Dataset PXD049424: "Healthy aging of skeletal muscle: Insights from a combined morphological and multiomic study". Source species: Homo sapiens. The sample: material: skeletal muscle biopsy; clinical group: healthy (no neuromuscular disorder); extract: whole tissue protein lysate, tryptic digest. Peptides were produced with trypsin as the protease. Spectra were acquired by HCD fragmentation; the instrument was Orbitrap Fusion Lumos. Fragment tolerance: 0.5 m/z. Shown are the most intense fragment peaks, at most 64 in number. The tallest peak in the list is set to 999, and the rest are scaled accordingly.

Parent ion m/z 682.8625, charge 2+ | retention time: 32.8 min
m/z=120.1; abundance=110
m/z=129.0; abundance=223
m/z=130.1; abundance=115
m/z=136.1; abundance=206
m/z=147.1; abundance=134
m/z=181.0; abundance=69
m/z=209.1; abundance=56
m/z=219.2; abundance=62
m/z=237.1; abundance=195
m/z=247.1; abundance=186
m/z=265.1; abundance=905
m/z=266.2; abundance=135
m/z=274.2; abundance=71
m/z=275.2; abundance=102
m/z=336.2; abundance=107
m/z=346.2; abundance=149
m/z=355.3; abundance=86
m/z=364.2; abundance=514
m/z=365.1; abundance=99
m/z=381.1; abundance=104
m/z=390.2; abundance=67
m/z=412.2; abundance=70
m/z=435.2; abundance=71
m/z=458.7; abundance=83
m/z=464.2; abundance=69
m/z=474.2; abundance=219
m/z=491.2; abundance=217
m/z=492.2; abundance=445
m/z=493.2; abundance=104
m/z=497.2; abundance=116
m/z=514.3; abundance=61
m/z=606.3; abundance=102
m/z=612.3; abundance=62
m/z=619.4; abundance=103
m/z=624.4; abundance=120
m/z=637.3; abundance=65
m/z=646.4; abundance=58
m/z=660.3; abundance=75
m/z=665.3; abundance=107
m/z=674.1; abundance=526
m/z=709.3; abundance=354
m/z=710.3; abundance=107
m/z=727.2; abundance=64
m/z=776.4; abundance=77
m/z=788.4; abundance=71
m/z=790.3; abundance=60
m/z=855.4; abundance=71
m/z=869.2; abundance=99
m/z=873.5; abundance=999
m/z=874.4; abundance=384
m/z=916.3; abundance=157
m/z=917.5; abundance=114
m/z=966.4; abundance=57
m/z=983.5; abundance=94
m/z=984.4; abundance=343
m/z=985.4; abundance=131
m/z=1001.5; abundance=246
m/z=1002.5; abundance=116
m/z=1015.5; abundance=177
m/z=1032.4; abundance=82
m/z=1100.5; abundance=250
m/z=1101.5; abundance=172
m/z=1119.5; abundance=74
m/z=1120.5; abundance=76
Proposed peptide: [Formyl]-VHVQPAVDTSGVK
Estimated confidence: probable
PTMs: formylation on the N-terminus
Intensity explained: 64%
Bonds covered: 11 of 12
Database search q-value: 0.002
Protein: Filamin-C (FLNC, Q14315)
Taxon: Homo sapiens
Observed mass: 1363.710 Da
Ion assignments:
y1 +K 147.1
y4 +SGV 390.2
y5 +T 491.2
y6 +D 606.3
y8 +AV 776.4
y9 +P 873.5
y10 +Q 1001.5
y11 +V 1100.5
y12++ +H 619.4
b2 +[Formyl]-VH 265.1
b3 +V 364.2
b4 +Q 492.2
b6 +PA 660.3
b11 1119.5
y1-H2O 129.0
y9-H2O 855.4
y10-H2O 983.5
y10-NH3 984.4
b2-H2O 247.1
b3-H2O 346.2
a2 237.1
a3 336.2
a4 464.2
b4-H2O or y5-NH3 474.2
prec-H2O++ 674.1
b3 iso1 365.1
b4 iso1 493.2
y10-NH3 iso1 985.4
y10 iso1 1002.5